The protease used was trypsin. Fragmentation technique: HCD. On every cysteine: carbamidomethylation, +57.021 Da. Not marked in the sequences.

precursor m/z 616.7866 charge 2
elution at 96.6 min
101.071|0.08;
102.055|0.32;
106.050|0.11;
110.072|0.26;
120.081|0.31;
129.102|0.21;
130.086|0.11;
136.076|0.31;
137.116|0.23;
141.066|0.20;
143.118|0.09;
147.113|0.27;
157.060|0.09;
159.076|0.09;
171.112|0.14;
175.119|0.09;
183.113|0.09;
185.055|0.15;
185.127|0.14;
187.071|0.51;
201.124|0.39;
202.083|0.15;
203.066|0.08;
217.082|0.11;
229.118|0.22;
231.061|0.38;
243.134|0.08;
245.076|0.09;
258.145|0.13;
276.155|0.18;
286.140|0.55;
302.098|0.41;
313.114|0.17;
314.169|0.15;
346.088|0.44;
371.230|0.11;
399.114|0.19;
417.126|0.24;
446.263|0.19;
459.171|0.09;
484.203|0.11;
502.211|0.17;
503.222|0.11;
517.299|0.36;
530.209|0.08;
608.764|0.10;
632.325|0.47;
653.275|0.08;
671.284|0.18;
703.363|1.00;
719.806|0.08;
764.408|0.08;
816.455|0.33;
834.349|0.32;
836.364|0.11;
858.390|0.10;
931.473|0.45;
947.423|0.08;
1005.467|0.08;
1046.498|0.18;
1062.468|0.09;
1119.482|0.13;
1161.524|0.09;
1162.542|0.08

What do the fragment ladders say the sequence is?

Charge 2+ and m/z 616.7866 put the neutral mass of the precursor at 1231.559 Da.

y fragments, read from the C-terminus, starting with one water and one proton (19.018):
y1 147.113: +128.095 = K
y2 276.155: +129.042 = E
y4 446.263: +170.108 = a gap that may be A + V, or G + L/I (this step gives no order)
y5 517.299: +71.036 = A
y6 632.325: +115.026 = D
y7 703.363: +71.038 = A
y9 931.473: +228.110 = a gap that may be D + L/I, or E + V, or M + P (this step gives no order)
y10 1046.498: +115.025 = D
y11 1161.524: +115.026 = a mass that would fit D
Mass difference, last y ion to MH+: 71.04 = A

b series, read from the N-terminus, beginning at a proton (1.007):
b(n) 187.071: +186.064 = a gap that may be W, or A + D, or E + G (this step gives no order)
b(n) 302.098: +115.027 = D
b(n) 417.126: +115.028 = D
b(n) 530.209: +113.083 = L/I

These steps get as far as A[gap 115.026]DDLADA[gap 170.108]EK, leaving the gaps open. Read L as L or I.

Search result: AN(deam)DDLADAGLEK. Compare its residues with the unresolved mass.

Gap 115.026 -> N(deam) (115.027)
Gap 170.108 -> GL (170.106)
The peptide's calculated mass is 1231.557 Da.

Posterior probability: 99%
Ion assignments:
147.113	y(1) +K
276.155	y(2) +E
446.263	y(4) +GL
517.299	y(5) +A
632.325	y(6) +D
703.363	y(7) +A
931.473	y(9) +DL
1046.498	y(10) +D
1161.524	y(11) +N(deam)
187.071	b(2) +AN(deam)
302.098	b(3) +D
417.126	b(4) +D
530.209	b(5) +L
129.102	y(1)-H2O
130.086	y(1)-NH3
258.145	y(2)-H2O
371.230	y(3)-H2O
399.114	b(4)-H2O
159.076	a(2)
502.211	a(5)
143.118	GL-CO internal
171.112	GL internal
185.127	LA internal
201.124	DL-CO internal
203.066	N(deam)D-CO internal
229.118	DL internal
231.061	N(deam)D internal
243.134	LE internal
346.088	N(deam)DD internal
459.171	N(deam)DDL internal
102.055	immonium E